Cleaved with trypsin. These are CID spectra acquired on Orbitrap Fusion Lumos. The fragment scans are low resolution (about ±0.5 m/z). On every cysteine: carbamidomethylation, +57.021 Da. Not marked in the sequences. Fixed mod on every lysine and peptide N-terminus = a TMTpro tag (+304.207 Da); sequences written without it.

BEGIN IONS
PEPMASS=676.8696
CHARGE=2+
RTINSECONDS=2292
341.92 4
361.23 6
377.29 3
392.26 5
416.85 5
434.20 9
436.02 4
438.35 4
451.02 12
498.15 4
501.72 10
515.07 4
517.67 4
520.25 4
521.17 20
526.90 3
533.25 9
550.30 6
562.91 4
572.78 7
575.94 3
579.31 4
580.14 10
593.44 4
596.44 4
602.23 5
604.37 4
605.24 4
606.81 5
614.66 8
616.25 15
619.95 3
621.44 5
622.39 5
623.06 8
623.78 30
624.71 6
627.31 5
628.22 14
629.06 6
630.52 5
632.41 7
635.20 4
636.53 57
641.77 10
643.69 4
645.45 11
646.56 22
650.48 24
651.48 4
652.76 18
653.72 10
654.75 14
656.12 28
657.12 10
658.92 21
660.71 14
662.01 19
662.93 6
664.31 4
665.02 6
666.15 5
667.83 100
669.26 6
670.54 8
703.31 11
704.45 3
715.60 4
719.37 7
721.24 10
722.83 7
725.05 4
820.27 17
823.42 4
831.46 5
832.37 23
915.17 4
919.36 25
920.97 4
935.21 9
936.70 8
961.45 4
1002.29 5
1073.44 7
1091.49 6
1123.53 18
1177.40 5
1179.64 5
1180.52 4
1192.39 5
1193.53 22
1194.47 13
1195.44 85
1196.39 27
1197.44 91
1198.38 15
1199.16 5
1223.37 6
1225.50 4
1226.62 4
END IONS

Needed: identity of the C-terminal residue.
Arginine (R)

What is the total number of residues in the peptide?
10 residues long.

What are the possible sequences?
SEEAVVTASR 99%

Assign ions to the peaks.
mz,ion
434.20,y4
533.25,y5 +V
703.31,y7 +AV
832.37,y8 +E
961.45,y9 +E
392.26,b1 +S
521.17,b2 +E
721.24,b4 +EA
820.27,b5 +V
919.36,b6 +V
1091.49,b8 +TA
1073.44,b8-H2O
667.83,precursor-H2O^2+
704.45,y7 isotope

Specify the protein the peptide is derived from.
Alpha-protein kinase 3 (ALPK3, Q96L96), residues 775 to 784.